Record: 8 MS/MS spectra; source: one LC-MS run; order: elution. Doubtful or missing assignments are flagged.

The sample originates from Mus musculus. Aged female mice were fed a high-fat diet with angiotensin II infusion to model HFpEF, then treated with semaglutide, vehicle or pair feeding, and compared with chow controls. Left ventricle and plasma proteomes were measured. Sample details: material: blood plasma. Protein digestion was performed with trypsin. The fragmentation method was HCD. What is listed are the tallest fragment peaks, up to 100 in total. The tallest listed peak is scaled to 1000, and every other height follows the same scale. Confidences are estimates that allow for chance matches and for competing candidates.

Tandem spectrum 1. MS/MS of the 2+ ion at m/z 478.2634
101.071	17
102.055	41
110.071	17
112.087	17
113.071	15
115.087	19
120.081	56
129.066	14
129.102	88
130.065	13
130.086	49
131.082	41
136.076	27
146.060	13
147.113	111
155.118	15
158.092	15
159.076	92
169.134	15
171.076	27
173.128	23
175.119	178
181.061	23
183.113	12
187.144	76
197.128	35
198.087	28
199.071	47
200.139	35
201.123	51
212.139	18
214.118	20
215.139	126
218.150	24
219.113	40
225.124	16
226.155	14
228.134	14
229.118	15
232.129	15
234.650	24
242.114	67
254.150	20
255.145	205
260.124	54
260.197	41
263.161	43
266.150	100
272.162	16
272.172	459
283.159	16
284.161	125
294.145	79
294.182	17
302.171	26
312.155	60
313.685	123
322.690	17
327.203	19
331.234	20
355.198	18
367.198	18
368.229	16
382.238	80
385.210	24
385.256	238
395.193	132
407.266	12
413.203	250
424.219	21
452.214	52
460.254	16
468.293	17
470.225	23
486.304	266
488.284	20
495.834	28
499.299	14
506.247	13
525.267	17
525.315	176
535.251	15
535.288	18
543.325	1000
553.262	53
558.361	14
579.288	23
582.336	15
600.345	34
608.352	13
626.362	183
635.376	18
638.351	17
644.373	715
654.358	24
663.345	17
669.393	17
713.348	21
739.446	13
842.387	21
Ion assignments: 175.119 -> y1 +R | 272.172 -> y2 +P | 385.256 -> y3 +L | 486.304 -> y4 +T | 543.325 -> y5 +G | 644.373 -> y6 +T | 322.690 -> y6²⁺ | 199.071 -> b2 +ES(-18.01) | 312.155 -> b3 +I | 413.203 -> b4 +T | 470.225 -> b5 +G | 158.092 -> y1-NH3 | 255.145 -> y2-NH3 | 368.229 -> y3-NH3 | 468.293 -> y4-H2O | 234.650 -> y4-H2O²⁺ | 525.315 -> y5-H2O | 263.161 -> y5-H2O²⁺ | 626.362 -> y6-H2O | 313.685 -> y6-H2O²⁺ | 739.446 -> y7-H2O | 181.061 -> b2-H2O | 294.145 -> b3-H2O | 395.193 -> b4-H2O | 452.214 -> b5-H2O | 553.262 -> b6-H2O | 102.055 -> a1 | 171.076 -> a2 | 284.161 -> a3 | 385.210 -> a4 | 131.082 -> int TG-CO | 155.118 -> int S(-18.01)I-CO | 159.076 -> int TG | 183.113 -> int S(-18.01)I | 187.144 -> int IT-CO | 197.128 -> int IT-H2O | 215.139 -> int IT | 242.114 -> int TGT-H2O | 254.150 -> int ITG-H2O | 260.124 -> int TGT | 272.162 -> int ITG | 112.087 -> R-NH3 immonium
Suggested sequence: ES(-18.01)ITGTLPR
Probability correct: 0.50
Also possible: E(-18.01)SITGTLPR - 0.35
Neutral mass: 954.512 Da

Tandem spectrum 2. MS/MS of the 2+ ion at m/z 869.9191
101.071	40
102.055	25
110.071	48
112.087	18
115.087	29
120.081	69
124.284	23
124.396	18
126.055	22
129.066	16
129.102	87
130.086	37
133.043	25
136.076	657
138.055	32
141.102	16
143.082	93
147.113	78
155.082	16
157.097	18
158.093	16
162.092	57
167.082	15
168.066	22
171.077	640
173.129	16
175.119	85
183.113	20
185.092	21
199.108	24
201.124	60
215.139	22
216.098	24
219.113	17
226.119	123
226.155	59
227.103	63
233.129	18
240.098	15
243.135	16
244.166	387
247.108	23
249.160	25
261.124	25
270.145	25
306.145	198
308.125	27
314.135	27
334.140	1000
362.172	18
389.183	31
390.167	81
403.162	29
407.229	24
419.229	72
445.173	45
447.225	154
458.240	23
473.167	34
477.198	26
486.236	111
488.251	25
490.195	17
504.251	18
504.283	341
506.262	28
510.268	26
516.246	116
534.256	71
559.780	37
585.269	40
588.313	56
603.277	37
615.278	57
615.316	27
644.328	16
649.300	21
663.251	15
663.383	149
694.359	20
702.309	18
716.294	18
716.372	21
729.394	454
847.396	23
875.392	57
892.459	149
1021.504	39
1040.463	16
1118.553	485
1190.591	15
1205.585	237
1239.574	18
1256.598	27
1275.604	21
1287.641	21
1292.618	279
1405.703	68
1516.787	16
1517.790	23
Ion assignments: 147.113 -> y1 +K | 244.166 -> y2 +P | 407.229 -> y3 +Y | 504.283 -> y4 +P | 729.394 -> y6 +PQ | 892.459 -> y7 +Y | 1021.504 -> y8 +E | 1118.553 -> y9 +P | 559.780 -> y9²⁺ | 1205.585 -> y10 +S | 1292.618 -> y11 +S | 1405.703 -> y12 +L | 171.077 -> b2 +(+26.02)-SG | 334.140 -> b3 +Y | 447.225 -> b4 +L | 534.256 -> b5 +S | 129.102 -> y1-H2O | 130.086 -> y1-NH3 | 226.155 -> y2-H2O | 615.316 -> y5-NH3 | 516.246 -> b5-H2O | 603.277 -> b6-H2O | 143.082 -> a2 | 306.145 -> a3 | 419.229 -> a4 | 506.262 -> a5 | 157.097 -> int SP-CO | 167.082 -> int SP-H2O | 173.129 -> int LS-CO | 183.113 -> int LS-H2O | 185.092 -> int SP | 199.108 -> int PE-CO | 201.124 -> int LS | 226.119 -> int PQ | 227.103 -> int PE | 233.129 -> int YP-CO | 261.124 -> int YP | 314.135 -> int SPE | 389.183 -> int YPQ | 390.167 -> int PEY | 477.198 -> int SPEY | 486.236 -> int YPQP | 615.278 -> int PEYPQ | 101.071 -> Q immonium | 102.055 -> E immonium | 136.076 -> Y immonium
Suggested sequence: (+26.02)-SGYLSSPEYPQPYPK
Probability correct: 0.85
Also possible: another sequence or form - 0.15
Mass error: -0.8 ppm
Neutral mass: 1737.824 Da
Order taken from the database: S1-G2, P10-Q11

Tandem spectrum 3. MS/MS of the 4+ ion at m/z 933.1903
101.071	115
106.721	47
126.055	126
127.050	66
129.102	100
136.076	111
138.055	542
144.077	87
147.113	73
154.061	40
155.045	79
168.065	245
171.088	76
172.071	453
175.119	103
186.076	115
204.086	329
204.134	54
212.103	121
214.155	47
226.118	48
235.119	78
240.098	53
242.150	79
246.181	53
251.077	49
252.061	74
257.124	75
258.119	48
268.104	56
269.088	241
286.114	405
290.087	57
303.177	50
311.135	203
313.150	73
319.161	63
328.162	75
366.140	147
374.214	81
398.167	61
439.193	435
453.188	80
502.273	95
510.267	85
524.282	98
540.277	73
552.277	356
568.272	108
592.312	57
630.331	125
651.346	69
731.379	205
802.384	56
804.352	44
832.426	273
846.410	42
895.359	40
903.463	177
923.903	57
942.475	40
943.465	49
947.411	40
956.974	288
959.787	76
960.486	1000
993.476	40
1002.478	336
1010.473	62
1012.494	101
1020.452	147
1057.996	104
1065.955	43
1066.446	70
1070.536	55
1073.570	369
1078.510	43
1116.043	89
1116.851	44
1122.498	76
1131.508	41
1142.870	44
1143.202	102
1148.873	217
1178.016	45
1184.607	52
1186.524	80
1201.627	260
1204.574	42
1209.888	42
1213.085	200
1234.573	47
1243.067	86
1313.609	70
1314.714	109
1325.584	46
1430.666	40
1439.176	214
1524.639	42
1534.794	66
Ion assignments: 175.119 -> y1 +R | 303.177 -> y2 +Q | 374.214 -> y3 +A | 502.273 -> y4 +Q | 630.331 -> y5 +Q | 731.379 -> y6 +T | 832.426 -> y7 +T | 903.463 -> y8 +A | 960.486 -> y9 +G | 1073.570 -> y10 +I | 1201.627 -> y11 +Q | 1314.714 -> y12 +L | 1534.794 -> y14 +GY | 1213.085 -> y21²⁺ | 1439.176 -> y24²⁺ +PHW(+31.99) | 959.787 -> y24³⁺ | 1078.510 -> y28³⁺ | 1148.873 -> y30³⁺ +PN | 172.071 -> b2 +NG | 286.114 -> b3 +N | 942.475 -> y9-H2O | 943.465 -> y9-NH3 | 1184.607 -> y11-NH3 | 592.312 -> y11-H2O²⁺ | 1204.574 -> y21-NH3²⁺ | 1313.609 -> y22-NH3²⁺ | 1430.666 -> y24-NH3²⁺ | 154.061 -> b2-H2O | 155.045 -> b2-NH3 | 268.104 -> b3-H2O | 269.088 -> b3-NH3 | 366.140 -> b4-NH3 | 144.077 -> a2 | 258.119 -> a3 | 212.103 -> int NP | 214.155 -> int LQ-CO | 235.119 -> int PH | 242.150 -> int LQ | 257.124 -> int QQ | 328.162 -> int QQA | 398.167 -> int PNGE | 453.188 -> int PHW(+31.99) | 568.272 -> int PNGEGL | 101.071 -> Q immonium | 136.076 -> Y immonium
Suggested sequence: NGNPNGEGLPHW(+31.99)PEYDEKEGYLQIGATTQQAQR
Probability correct: 0.85
Also possible: another sequence or form - 0.15
Mass error: +6.1 ppm
Neutral mass: 3728.732 Da
Order taken from the database: N1-G2, P4-N5, G6-L9, P10-W12, P13-E19, G20-Y21

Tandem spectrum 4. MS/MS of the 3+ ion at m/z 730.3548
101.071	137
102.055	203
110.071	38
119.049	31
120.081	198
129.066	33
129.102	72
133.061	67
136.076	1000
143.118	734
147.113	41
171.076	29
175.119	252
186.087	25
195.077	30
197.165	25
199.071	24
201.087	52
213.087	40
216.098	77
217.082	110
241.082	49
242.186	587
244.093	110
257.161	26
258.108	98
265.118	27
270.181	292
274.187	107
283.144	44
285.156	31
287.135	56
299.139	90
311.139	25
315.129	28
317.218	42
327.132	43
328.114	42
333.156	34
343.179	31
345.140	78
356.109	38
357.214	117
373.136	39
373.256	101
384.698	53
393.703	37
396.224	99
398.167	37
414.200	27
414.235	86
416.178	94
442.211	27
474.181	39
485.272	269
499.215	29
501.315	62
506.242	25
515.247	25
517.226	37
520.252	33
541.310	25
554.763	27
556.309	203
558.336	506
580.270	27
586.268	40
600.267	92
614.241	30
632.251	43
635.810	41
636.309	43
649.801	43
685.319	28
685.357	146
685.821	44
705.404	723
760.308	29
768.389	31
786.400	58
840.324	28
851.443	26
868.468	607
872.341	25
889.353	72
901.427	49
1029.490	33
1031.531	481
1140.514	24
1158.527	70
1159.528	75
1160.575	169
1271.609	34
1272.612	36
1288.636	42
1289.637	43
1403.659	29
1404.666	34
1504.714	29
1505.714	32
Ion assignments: 175.119 -> y1 +R | 274.187 -> y2 +V | 373.256 -> y3 +V | 501.315 -> y4 +Q | 558.336 -> y5 +G | 705.404 -> y6 +F | 868.468 -> y7 +Y | 1031.531 -> y8 +Y | 1160.575 -> y9 +E | 1288.636 -> y10 +Q | 1403.659 -> y11 +D | 1504.714 -> y12 +T | 270.181 -> b2 +(+57.02)-IV | 357.214 -> b3 +S | 414.235 -> b4 +G | 485.272 -> b5 +A | 556.309 -> b6 +A | 685.357 -> b7 +E | 786.400 -> b8 +T | 901.427 -> b9 +D | 1029.490 -> b10 +Q | 1158.527 -> b11 +E | 257.161 -> y2-NH3 | 541.310 -> y5-NH3 | 851.443 -> y7-NH3 | 1271.609 -> y10-NH3 | 635.810 -> y10-H2O²⁺ | 636.309 -> y10-NH3²⁺ | 396.224 -> b4-H2O | 768.389 -> b8-H2O | 1140.514 -> b11-H2O | 143.118 -> a1 | 242.186 -> a2 | 129.066 -> int GA | 186.087 -> int GQ | 199.071 -> int TD-H2O | 201.087 -> int AE | 216.098 -> int SGA | 217.082 -> int TD | 244.093 -> int DQ | 258.108 -> int QE | 283.144 -> int YF-CO | 285.156 -> int GQV | 287.135 -> int SGAA | 299.139 -> int YY-CO | 311.139 -> int YF | 327.132 -> int YY | 333.156 -> int FGQ | 345.140 -> int TDQ | 373.136 -> int DQE | 474.181 -> int ETDQ | 101.071 -> Q immonium | 102.055 -> E immonium | 120.081 -> F immonium | 136.076 -> Y immonium | 1159.528 -> b11 iso1 | 1272.612 -> y10-NH3 iso1 | 1289.637 -> y10 iso1 | 1404.666 -> y11 iso1 | 1505.714 -> y12 iso1
Suggested sequence: (+57.02)-IVSGAAETDQEYYFGQVVR
Probability correct: 0.70
Also possible: another sequence or form - 0.30
Neutral mass: 2188.043 Da

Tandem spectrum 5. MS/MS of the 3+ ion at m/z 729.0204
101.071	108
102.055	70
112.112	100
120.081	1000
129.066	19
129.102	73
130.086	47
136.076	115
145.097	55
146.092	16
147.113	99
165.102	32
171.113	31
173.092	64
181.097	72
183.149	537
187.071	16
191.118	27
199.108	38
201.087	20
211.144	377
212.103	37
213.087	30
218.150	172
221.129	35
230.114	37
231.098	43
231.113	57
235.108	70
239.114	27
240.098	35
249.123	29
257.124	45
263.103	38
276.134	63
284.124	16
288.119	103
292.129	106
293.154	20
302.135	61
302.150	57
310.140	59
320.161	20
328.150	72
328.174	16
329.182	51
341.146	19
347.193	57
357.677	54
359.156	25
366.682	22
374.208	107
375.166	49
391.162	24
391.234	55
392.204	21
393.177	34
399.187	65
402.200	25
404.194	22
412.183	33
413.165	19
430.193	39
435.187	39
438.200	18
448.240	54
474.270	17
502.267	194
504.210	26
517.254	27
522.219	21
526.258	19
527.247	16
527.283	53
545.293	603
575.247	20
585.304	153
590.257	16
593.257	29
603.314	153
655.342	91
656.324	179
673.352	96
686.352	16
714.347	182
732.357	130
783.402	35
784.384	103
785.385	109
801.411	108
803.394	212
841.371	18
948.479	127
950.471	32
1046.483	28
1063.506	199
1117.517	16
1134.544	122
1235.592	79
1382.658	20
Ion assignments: 147.113 -> y1 +K | 218.150 -> y2 +A | 347.193 -> y3 +E | 448.240 -> y4 +T | 545.293 -> y5 +P | 673.352 -> y6 +Q | 801.411 -> y7 +Q | 948.479 -> y8 +F | 1063.506 -> y9 +D | 1134.544 -> y10 +A | 1235.592 -> y11 +T | 1382.658 -> y12 +F | 211.144 -> b2 +(+26.02)-AL | 374.208 -> b3 +Y | 502.267 -> b4 +Q | 603.314 -> b5 +T | 732.357 -> b6 +E | 803.394 -> b7 +A | 950.471 -> b8 +F | 129.102 -> y1-H2O | 130.086 -> y1-NH3 | 329.182 -> y3-H2O | 527.283 -> y5-H2O | 655.342 -> y6-H2O | 656.324 -> y6-NH3 | 328.174 -> y6-H2O²⁺ | 783.402 -> y7-H2O | 784.384 -> y7-NH3 | 392.204 -> y7-H2O²⁺ | 1046.483 -> y9-NH3 | 1117.517 -> y10-NH3 | 585.304 -> b5-H2O | 714.347 -> b6-H2O | 785.385 -> b7-H2O | 183.149 -> a2 | 474.270 -> a4 | 145.097 -> int TA-CO | 171.113 -> int PT-CO | 173.092 -> int TA | 181.097 -> int PT-H2O | 187.071 -> int AD | 199.108 -> int PT | 201.087 -> int EA | 212.103 -> int QT-H2O | 213.087 -> int TE-H2O | 221.129 -> int FT-CO | 230.114 -> int QT | 231.098 -> int TE | 231.113 -> int FT-H2O | 235.108 -> int DF-CO | 249.123 -> int FT | 257.124 -> int QQ | 263.103 -> int DF | 276.134 -> int FQ | 284.124 -> int TEA-H2O | 288.119 -> int TAD | 292.129 -> int YQ | 302.135 -> int TEA | 302.150 -> int AFT-H2O | 310.140 -> int PTE-H2O | 320.161 -> int AFT | 328.150 -> int PTE | 341.146 -> int QTE-H2O | 359.156 -> int QTE | 375.166 -> int YQT-H2O | 391.162 -> int DFQ | 393.177 -> int YQT | 399.187 -> int PTEA | 404.194 -> int FQQ | 430.193 -> int QTEA | 435.187 -> int FTAD | 522.219 -> int YQTE | 101.071 -> Q immonium | 102.055 -> E immonium | 120.081 -> F immonium | 136.076 -> Y immonium
Suggested sequence: (+26.02)-ALYQTEAFTADFQQPTEAK
Probability correct: 0.85
Also possible: another sequence or form - 0.15
Mass error: +0.8 ppm
Neutral mass: 2184.039 Da
Order taken from the database: A1-L2

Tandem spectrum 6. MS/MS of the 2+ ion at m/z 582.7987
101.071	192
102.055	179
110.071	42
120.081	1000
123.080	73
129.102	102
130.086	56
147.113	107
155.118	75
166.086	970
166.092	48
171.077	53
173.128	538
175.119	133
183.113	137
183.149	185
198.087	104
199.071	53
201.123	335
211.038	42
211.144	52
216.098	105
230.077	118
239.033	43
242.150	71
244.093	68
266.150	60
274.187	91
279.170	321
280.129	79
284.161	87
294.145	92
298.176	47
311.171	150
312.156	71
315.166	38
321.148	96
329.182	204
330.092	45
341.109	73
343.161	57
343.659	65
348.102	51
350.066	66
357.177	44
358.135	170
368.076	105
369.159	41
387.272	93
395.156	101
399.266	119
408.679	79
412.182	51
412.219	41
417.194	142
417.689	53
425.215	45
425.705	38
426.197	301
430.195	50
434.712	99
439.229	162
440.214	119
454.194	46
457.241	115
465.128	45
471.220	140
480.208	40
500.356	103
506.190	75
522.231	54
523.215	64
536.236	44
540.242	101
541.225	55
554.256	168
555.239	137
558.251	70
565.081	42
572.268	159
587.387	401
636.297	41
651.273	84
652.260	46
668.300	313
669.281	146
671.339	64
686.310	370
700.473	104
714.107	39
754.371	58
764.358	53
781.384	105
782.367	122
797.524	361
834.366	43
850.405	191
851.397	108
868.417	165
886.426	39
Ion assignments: 166.086 -> y1 +F | 279.170 -> y2 +L | 216.098 -> b2 +QS | 329.182 -> b3 +I | 457.241 -> b4 +Q | 572.268 -> b5 +D | 686.310 -> b6 +N | 886.426 -> b8 +IS | 198.087 -> b2-H2O | 199.071 -> b2-NH3 | 311.171 -> b3-H2O | 312.156 -> b3-NH3 | 439.229 -> b4-H2O | 440.214 -> b4-NH3 | 554.256 -> b5-H2O | 555.239 -> b5-NH3 | 668.300 -> b6-H2O | 669.281 -> b6-NH3 | 781.384 -> b7-H2O | 782.367 -> b7-NH3 | 868.417 -> b8-H2O | 101.071 -> a1 | 173.128 -> int SI-CO | 183.113 -> int SI-H2O | 201.123 -> int SI | 230.077 -> int DN | 242.150 -> int IQ | 244.093 -> int QD | 315.166 -> int NIS | 343.161 -> int DNI | 357.177 -> int IQD | 358.135 -> int QDN | 430.195 -> int DNIS | 471.220 -> int IQDN | 120.081 -> F immonium
Suggested sequence: QSIQDNISLF
Probability correct: 0.99
Also possible: nothing close
Mass error: +0.5 ppm
Neutral mass: 1163.583 Da
Cleavage: one end was not made by the enzyme
Order taken from the database: Q1-S2, I7-S8

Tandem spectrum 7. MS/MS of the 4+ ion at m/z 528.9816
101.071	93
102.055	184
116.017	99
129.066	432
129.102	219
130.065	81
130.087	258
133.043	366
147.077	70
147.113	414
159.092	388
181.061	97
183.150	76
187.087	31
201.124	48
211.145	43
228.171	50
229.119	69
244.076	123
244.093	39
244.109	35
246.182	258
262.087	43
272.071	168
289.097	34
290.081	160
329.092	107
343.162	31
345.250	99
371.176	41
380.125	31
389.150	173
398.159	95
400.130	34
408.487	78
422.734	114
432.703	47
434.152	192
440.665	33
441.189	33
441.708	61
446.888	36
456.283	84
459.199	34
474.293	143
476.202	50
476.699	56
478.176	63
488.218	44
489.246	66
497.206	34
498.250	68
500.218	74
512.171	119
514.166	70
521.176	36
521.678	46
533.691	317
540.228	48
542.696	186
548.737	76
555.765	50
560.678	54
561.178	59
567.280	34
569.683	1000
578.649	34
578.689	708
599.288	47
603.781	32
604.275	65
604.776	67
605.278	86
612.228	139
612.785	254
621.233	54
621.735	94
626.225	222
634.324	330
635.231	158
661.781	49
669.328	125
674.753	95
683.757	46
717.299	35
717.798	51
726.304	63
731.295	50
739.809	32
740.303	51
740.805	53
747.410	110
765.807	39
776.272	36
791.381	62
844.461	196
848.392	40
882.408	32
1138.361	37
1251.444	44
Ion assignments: 147.113 -> y1 +K | 246.182 -> y2 +V | 345.250 -> y3 +V | 474.293 -> y4 +E | 634.324 -> y5 +C(+57.02) | 747.410 -> y6 +L | 844.461 -> y7 +P | 422.734 -> y7²⁺ | 555.765 -> y9²⁺ +D(+37.95)I | 612.785 -> y10²⁺ +N | 669.328 -> y11²⁺ +I | 848.392 -> y14²⁺ +DGW | 290.081 -> b2 +EC(+57.02) | 776.272 -> b7 | 129.102 -> y1-H2O | 130.087 -> y1-NH3 | 228.171 -> y2-H2O | 456.283 -> y4-H2O | 603.781 -> y10-H2O²⁺ | 604.275 -> y10-NH3²⁺ | 272.071 -> b2-H2O | 329.092 -> b3-H2O | 400.130 -> b4-H2O | 1138.361 -> b10-H2O | 1251.444 -> b11-H2O | 102.055 -> a1 | 262.087 -> a2 | 244.093 -> int GAD | 289.097 -> int C(+57.02)GA | 371.176 -> int PLC(+57.02) | 389.150 -> int C(+57.02)EV | 488.218 -> int C(+57.02)EVV | 500.218 -> int PLC(+57.02)E | 599.288 -> int PLC(+57.02)EV | 133.043 -> C(cam) immonium | 159.092 -> W immonium | 604.776 -> y10-NH3²⁺ iso1 | 605.278 -> y10-NH3²⁺ iso2
Suggested sequence: EC(+57.02)GADGWINDIPLC(+57.02)EVVK, carrying a calcium ion in place of two protons (+37.947 Da) at an undetermined site
Probability correct: 0.90
Also possible: nothing close
Neutral mass: 2111.897 Da

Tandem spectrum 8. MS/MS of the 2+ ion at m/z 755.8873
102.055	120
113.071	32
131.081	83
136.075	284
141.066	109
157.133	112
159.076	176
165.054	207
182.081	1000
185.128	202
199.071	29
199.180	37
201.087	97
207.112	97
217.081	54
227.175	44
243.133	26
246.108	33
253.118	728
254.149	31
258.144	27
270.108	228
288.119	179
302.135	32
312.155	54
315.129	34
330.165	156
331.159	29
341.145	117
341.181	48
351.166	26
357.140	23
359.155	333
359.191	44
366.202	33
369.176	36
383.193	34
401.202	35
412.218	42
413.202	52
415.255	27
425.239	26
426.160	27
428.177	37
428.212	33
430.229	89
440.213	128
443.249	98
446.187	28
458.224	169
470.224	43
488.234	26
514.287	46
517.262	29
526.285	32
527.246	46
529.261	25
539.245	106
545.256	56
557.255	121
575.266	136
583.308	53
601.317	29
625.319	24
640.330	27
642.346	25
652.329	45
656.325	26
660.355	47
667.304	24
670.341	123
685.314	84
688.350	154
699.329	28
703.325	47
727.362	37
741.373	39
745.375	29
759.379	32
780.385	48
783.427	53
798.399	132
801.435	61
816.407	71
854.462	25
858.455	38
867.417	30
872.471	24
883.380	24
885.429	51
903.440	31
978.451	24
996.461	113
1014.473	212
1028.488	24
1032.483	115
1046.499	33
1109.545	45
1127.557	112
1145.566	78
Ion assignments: 182.081 -> y1 +Y | 253.118 -> y2 +A | 366.202 -> y3 +I | 159.076 -> b2 +GT | 288.119 -> b3 +E | 359.155 -> b4 +A | 458.224 -> b5 +V | 545.256 -> b6 +S | 703.325 -> b8 +GT | 816.407 -> b9 +L | 903.440 -> b10 +S | 1032.483 -> b11 +E | 1145.566 -> b12 +I | 141.066 -> b2-H2O | 270.108 -> b3-H2O | 341.145 -> b4-H2O | 440.213 -> b5-H2O | 527.246 -> b6-H2O | 685.314 -> b8-H2O | 798.399 -> b9-H2O | 885.429 -> b10-H2O | 1014.473 -> b11-H2O | 1127.557 -> b12-H2O | 131.081 -> a2 | 331.159 -> a4 | 430.229 -> a5 | 517.262 -> a6 | 157.133 -> int IA-CO | 185.128 -> int IA | 199.071 -> int SE-H2O | 199.180 -> int II-CO | 201.087 -> int EA | 217.081 -> int SE | 227.175 -> int II | 243.133 -> int EI | 246.108 -> int SGT | 258.144 -> int AVS | 302.135 -> int TEA | 312.155 -> int LSE-H2O | 330.165 -> int LSE | 359.191 -> int SGTL | 401.202 -> int TEAV | 443.249 -> int LSEI | 102.055 -> E immonium | 136.075 -> Y immonium
Suggested sequence: GTEAVSGTLSEIIAY
Probability correct: 0.99
Also possible: nothing close
Mass error: +2.5 ppm
Neutral mass: 1509.760 Da
Cleavage: one end was not made by the enzyme
Order taken from the database: G1-T2, G7-T8